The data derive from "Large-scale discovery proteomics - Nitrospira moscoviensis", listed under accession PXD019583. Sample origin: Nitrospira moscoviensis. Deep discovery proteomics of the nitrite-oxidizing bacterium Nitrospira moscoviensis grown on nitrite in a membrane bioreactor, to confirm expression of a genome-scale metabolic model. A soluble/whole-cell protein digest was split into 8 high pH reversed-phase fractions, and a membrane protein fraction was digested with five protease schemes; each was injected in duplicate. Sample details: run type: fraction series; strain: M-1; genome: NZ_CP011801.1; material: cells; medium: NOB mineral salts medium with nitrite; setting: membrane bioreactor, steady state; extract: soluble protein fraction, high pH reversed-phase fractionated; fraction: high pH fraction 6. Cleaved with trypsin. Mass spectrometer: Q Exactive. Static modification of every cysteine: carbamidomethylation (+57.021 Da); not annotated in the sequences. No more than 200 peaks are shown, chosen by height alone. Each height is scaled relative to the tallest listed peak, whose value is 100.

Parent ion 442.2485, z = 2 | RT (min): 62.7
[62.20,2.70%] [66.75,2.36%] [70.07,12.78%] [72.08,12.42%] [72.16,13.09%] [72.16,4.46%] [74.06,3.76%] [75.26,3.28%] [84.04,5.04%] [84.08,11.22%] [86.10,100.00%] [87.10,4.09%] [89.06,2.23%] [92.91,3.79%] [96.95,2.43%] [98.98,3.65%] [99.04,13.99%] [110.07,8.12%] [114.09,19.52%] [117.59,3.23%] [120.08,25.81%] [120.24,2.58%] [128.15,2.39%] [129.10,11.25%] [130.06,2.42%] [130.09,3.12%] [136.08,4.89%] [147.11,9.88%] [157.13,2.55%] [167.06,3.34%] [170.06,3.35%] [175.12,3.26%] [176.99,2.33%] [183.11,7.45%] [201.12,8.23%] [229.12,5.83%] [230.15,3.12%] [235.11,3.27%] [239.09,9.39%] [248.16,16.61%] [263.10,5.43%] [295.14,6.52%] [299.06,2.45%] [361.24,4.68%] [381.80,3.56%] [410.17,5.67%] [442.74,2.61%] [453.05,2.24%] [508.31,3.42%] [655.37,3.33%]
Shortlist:
1. LDFFITK (prob. 99%)
Elemental formula: C44H66N8O11; Explained intensity: 58%; Bonds covered: 5 of 6; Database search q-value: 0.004; From protein: DUF481 domain-containing protein (NITMOv2_0200, A0A0K2G6T4); Protein positions: 191-197; Stretches of unproven order: L1-D2
Identified fragments:
- immonium L/I, 86.10
- immonium F, 120.08
- y2, 248.16
- y1-H2O, 129.10
- immonium K-NH3, 84.08
- y1, 147.11
- a2, 201.12
- internal FF, 295.14
- b2, 229.12
- internal DFF, 410.17
- internal DF, 263.10
- y3, 361.24
- immonium L/I isotope, 87.10
- immonium T, 74.06
- y4, 508.31
- y5, 655.37
- internal DF-CO, 235.11
- y2-H2O, 230.15
- y1-NH3, 130.09